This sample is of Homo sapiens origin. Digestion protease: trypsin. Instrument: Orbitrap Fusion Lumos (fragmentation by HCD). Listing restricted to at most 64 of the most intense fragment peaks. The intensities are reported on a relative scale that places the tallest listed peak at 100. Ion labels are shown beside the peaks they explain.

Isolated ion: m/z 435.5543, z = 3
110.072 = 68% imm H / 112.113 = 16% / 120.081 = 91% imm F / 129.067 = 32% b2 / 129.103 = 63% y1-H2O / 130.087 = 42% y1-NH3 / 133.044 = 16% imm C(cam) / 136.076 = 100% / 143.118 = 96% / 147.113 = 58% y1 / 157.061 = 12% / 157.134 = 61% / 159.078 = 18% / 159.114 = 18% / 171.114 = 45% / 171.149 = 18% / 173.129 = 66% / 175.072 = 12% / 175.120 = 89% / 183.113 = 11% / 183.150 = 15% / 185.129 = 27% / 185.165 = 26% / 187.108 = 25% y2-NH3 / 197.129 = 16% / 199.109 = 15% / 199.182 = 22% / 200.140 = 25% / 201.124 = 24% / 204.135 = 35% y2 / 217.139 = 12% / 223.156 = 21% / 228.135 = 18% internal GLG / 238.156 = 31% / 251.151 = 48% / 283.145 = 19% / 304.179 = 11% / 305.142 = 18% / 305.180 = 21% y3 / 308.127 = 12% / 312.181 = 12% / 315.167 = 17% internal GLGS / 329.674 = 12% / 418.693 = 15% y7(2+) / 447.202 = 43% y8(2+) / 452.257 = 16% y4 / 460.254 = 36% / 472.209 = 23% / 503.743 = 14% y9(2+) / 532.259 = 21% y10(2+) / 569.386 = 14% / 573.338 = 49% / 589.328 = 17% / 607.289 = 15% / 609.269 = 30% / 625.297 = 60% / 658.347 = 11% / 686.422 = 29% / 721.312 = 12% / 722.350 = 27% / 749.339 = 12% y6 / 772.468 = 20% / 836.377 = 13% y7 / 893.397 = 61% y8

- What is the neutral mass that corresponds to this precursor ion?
  The expression (m/z − 1.00728) × 3 evaluates to 1303.641 Da.

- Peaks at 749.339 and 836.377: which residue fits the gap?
  Here the gap is 87.038, a match for serine (S) with its residue mass of 87.032.

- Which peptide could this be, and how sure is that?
  GALGLGSC[+57.0215]HFTGK
Probability: 0.99